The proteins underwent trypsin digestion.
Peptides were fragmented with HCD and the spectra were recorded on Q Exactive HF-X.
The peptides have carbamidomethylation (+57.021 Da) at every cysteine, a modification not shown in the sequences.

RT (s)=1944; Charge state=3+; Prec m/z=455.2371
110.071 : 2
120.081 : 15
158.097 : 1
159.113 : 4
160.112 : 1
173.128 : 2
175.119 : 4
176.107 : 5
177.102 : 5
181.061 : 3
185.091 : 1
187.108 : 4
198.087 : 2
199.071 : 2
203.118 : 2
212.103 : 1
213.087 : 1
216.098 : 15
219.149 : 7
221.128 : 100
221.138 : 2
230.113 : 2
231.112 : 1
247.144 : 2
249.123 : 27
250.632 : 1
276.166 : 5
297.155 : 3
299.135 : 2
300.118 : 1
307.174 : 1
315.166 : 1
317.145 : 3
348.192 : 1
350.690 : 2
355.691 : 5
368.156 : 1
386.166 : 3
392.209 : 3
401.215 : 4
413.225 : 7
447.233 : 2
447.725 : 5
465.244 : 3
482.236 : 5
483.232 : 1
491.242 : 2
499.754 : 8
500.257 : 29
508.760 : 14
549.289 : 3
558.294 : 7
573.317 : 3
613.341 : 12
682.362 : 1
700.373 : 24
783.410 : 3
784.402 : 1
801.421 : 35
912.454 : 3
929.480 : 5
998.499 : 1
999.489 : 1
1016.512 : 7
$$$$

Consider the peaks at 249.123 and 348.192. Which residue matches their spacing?
That is a gap of 99.069, so it matches valine (V) (residue mass 99.068).

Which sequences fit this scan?
TFVSQTSISHTR (99%)

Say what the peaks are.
{"H immonium": 110.071, "F immonium": 120.081, "internal-VS-CO": 159.113, "y1": 175.119, "internal-VS": 187.108, "internal-SQ-H2O": 198.087, "internal-QT-H2O": 212.103, "internal-SQ": 216.098, "internal-FV-CO": 219.149, "a2": 221.128, "internal-QT": 230.113, "b2-H2O": 231.112, "internal-FV": 247.144, "b2": 249.123, "y4++": 250.632, "y2": 276.166, "internal-VSQ-H2O": 297.155, "internal-SQT-H2O": 299.135, "y5++": 307.174, "internal-VSQ": 315.166, "internal-SQT": 317.145, "b3": 348.192, "y6++": 350.690, "y7-H2O++": 392.209, "y7++": 401.215, "y3": 413.225, "y8++": 465.244, "y4-NH3": 483.232, "y9-H2O++": 499.754, "y4": 500.257, "y9++": 508.760, "y10-H2O++": 549.289, "y10++": 558.294, "y5": 613.341, "y6-H2O": 682.362, "y6": 700.373, "y7-H2O": 783.410, "y7": 801.421, "y8-NH3": 912.454, "y8": 929.480, "y9-H2O": 998.499, "y9-NH3": 999.489, "y9": 1016.512}

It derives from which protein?
glutamine--fructose-6-phosphate transaminase (isomerizing) (A0A0F7SME7), residues 75 to 86.

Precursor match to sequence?
The calculated value is m/z 455.2370, and the resulting error is +0.2 ppm.